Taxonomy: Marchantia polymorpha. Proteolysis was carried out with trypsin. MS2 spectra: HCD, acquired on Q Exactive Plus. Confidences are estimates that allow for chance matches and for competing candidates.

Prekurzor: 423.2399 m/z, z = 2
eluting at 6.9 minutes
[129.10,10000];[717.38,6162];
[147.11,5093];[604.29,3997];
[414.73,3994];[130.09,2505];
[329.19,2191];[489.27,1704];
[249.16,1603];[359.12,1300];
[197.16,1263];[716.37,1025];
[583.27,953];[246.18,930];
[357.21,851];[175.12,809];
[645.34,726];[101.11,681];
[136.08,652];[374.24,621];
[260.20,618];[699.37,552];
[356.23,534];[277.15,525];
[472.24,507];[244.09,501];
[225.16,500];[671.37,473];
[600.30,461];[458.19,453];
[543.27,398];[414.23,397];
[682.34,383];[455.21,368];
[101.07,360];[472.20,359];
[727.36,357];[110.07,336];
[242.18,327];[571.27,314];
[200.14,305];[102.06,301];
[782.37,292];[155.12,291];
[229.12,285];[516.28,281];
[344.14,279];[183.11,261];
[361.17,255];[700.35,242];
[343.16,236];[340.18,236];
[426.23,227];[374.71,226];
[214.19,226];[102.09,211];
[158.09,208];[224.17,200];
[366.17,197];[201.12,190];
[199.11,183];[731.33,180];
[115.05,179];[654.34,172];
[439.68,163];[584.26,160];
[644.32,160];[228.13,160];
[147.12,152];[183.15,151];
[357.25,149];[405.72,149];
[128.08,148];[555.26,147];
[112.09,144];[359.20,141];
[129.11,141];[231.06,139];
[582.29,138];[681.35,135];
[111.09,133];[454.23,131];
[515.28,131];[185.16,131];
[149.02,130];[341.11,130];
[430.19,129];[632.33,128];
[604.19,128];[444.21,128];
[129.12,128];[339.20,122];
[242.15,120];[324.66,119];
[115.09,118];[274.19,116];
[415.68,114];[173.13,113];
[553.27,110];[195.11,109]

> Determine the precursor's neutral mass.
From (m/z − 1.00728) × 2 we get 844.465 Da.

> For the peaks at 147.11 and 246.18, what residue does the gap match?
The two peaks differ by 99.07; this matches valine (V), residue mass 99.07.

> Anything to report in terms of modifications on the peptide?
No modifications to list.

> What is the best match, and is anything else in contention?
KLDDQVK (0.99)

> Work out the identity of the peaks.
y1 = 147.11, y2 = 246.18, y3 = 374.24, y4 = 489.27, y5 = 604.29, y6 = 717.38, b2 = 242.18, b3 = 357.21, b4 = 472.24, b5 = 600.30, b6 = 699.37, y1-18 = 129.10, y1-17 = 130.09, y3-18 = 356.23, y6-17 = 700.35, b2-18 = 224.17, b2-17 = 225.16, b3-18 = 339.20, b3-17 = 340.18, b4-18 = 454.23, b4-17 = 455.21, b5-18 = 582.29, b5-17 = 583.27, b6-18 = 681.35, b6-17 = 682.34, a1 = 101.11, a2 = 214.19, a6 = 671.37, prec-18(2+) = 414.23, prec-17(2+) = 414.73, int(QV-28) = 200.14, int(LD-28) = 201.12, int(QV) = 228.13, int(LD) = 229.12, int(DD) = 231.06, int(DQ) = 244.09, int(DQV) = 343.16, int(LDD) = 344.14, int(DDQ) = 359.12, int(DDQV) = 458.19, Imm-Q = 101.07

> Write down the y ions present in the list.
y1, y2, y3, y4, y5 and y6.